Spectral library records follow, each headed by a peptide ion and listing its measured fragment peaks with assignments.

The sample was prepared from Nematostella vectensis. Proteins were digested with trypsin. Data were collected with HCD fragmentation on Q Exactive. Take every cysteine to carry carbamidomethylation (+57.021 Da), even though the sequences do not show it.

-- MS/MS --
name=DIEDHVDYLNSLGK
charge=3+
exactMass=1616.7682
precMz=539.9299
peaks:
> 120.081, 12
> 129.102, 11 = y1-H2O
> 130.065, 7
> 130.086, 4 = y1-NH3
> 133.061, 2
> 136.076, 13 = Imm-Y
> 141.102, 9
> 145.097, 2
> 147.113, 7 = y1
> 156.077, 2
> 156.102, 9
> 169.098, 3
> 183.113, 6
> 184.097, 2
> 186.124, 5 = y2-H2O
> 187.107, 2 = y2-NH3
> 197.092, 2
> 201.123, 100 = a2
> 204.134, 20 = y2
> 209.140, 2 = int(HV-CO)
> 214.118, 7
> 229.118, 8 = b2
> 237.134, 3 = int(HV)
> 253.093, 4 = int(DH)
> 262.118, 2
> 315.166, 2 = int(LNS)
> 317.219, 5 = y3
> 352.161, 3 = int(DHV)
> 364.125, 11 = int(EDH-H2O)
> 382.136, 16 = int(EDH)
> 404.250, 8 = y4
> 435.198, 3
> 436.230, 2
> 460.314, 2
> 463.194, 3
> 467.187, 2 = int(DHVD)
> 481.206, 4 = int(EDHV)
> 501.266, 4 = y5-NH3
> 518.295, 13 = y5
> 550.272, 9
> 559.381, 2
> 573.303, 11 = y10^2
> 578.221, 4
> 596.231, 5
> 630.419, 3
> 630.814, 4 = y11^2
> 631.390, 5
> 663.356, 3
> 677.826, 3
> 686.329, 14 = y12-H2O^2
> 695.335, 9 = y12^2
> 701.455, 9
> 720.377, 10
> 741.285, 3
> 759.296, 3
> 794.441, 5 = y7
> 824.340, 5 = b7
> 867.441, 10
> 872.382, 3
> 909.468, 14 = y8
> 981.483, 2
> 987.400, 5 = b8
> 1008.533, 8 = y9
> 1055.441, 2
Conf.: 99%

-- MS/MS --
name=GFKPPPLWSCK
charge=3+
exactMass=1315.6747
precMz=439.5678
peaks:
> 104.053, 17
> 110.072, 17
> 120.081, 100 = Imm-F
> 129.102, 64 = y1-H2O
> 130.086, 11 = y1-NH3
> 133.043, 9 = Imm-C(cam)
> 136.076, 56
> 143.118, 10
> 147.113, 19 = y1
> 159.092, 31 = Imm-W
> 175.119, 41
> 177.102, 22 = a2
> 183.149, 25
> 185.165, 67
> 186.123, 12
> 191.118, 15
> 199.107, 8
> 201.123, 25
> 207.112, 12 = b4-NH3^2
> 211.144, 8
> 213.160, 14
> 227.102, 18
> 229.117, 13
> 235.107, 8
> 235.144, 19
> 244.167, 14
> 246.090, 8
> 250.155, 40
> 251.165, 10
> 255.145, 11 = b5-H2O^2
> 264.152, 28 = b5^2
> 272.172, 34
> 282.117, 9 = y4-NH3^2
> 307.143, 27 = y2
> 312.678, 12 = b6^2
> 315.688, 43
> 323.208, 29 = int(KPP)
> 328.187, 8
> 341.217, 7
> 385.256, 23
> 394.175, 33 = y3
> 414.224, 10
> 430.246, 35 = b4
> 444.225, 9 = y7^2
> 445.256, 8
> 456.228, 11
> 473.253, 33
> 487.274, 10
> 495.263, 57
> 527.297, 23 = b5
> 532.324, 17
> 552.776, 97
> 562.243, 8 = y4-H2O
> 580.254, 41 = y4
> 602.312, 25
> 614.400, 20
> 619.356, 34
> 632.341, 8
> 660.400, 12
> 693.329, 11
> 699.344, 9
> 730.388, 15
> 748.398, 11
> 782.358, 9
Conf.: 99%